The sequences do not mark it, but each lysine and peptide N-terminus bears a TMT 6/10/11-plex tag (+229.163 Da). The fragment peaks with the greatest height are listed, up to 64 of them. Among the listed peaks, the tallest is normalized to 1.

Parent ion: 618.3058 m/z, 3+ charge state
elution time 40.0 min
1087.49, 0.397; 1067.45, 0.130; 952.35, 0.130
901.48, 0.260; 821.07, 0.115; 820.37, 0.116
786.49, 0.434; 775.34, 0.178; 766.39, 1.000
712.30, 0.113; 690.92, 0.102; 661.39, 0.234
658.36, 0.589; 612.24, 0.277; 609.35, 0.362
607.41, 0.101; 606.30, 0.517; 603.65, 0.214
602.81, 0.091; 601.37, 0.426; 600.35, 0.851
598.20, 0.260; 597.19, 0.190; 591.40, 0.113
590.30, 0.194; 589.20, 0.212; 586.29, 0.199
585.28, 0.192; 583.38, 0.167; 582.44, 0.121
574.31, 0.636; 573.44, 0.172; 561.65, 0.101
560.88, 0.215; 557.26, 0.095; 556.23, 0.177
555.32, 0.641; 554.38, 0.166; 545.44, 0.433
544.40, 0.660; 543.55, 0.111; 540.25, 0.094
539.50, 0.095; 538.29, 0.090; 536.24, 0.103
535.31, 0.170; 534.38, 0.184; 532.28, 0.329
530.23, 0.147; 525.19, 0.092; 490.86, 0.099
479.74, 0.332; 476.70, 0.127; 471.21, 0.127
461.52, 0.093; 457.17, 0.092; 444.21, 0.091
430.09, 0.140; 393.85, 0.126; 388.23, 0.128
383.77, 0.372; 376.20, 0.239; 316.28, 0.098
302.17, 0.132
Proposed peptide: DSLLQDGEFSM(+15.99)D(-18.01)LR, outside chance
Measured neutral mass: 1851.896 Da
Marked peaks:
- y4, 532.28
- y6 +FS, 766.39
- y6++, 383.77
- y8 +GE, 952.35
- y8++, 476.70
- y9 +D, 1067.45
- y9++, 534.38
- y10++ +Q, 598.20
- b4, 658.36
- b5 +Q, 786.49
- b6 +D, 901.48
- b7++ +G, 479.74
- b8 +E, 1087.49
- b8++, 544.40
- b10++ +FS, 661.39

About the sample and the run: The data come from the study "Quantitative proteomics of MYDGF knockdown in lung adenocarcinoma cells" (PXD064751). The specimen is from Homo sapiens. Protein in TEABC, TCEP reduction, MMTS alkylation, trypsin digestion, TMT 6-plex labelling and pooling; SCX fractionation then nano reversed-phase C18 LC-MS/MS on an Orbitrap Fusion Lumos. Protease for the digest: trypsin. Spectra were recorded on Orbitrap Fusion Lumos using CID fragmentation. Fragment masses are of low resolution, good to about 0.5 m/z.